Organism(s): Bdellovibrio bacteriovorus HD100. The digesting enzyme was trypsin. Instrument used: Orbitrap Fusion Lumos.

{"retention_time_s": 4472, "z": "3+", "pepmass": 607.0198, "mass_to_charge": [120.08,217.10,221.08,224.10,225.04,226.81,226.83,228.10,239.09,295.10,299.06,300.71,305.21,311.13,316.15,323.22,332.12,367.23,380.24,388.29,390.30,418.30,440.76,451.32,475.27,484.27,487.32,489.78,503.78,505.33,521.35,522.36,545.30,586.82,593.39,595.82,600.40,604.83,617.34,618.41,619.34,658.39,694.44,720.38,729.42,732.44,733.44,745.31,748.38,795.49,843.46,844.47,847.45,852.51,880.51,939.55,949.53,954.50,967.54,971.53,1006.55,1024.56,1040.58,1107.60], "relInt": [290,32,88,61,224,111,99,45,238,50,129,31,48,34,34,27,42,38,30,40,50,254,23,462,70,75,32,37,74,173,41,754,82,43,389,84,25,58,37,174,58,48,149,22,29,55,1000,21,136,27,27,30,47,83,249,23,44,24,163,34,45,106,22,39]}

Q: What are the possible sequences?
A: {"[TMTpro]-ISLDFSGTTAAK[TMTpro]": 0.99}

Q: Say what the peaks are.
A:
- b4, 733.44
- y2, 522.36
- y1, 451.32
- y3, 593.39
- immonium F, 120.08
- b1, 418.30
- b5, 880.51
- b3, 618.41
- b2, 505.33
- b6, 967.54
- y4, 694.44
- b7, 1024.56
- y6, 852.51
- a1, 390.30
- cleaved tag, 305.21
- b7-H2O, 1006.55
- b6-H2O, 949.53
- b8-H2O, 1107.60
- int SLD, 316.15
- b2-H2O, 487.32
- y5, 795.49
- b3-H2O, 600.40
- y7, 939.55
Likely co-fragmented peptide: [TMTpro]-AENEVQNALAAVER [z=3] - y5 545.30, b3 619.34, y6 658.39, y7 729.42, b4 748.38, y8 843.46, b5 847.45, y9 971.53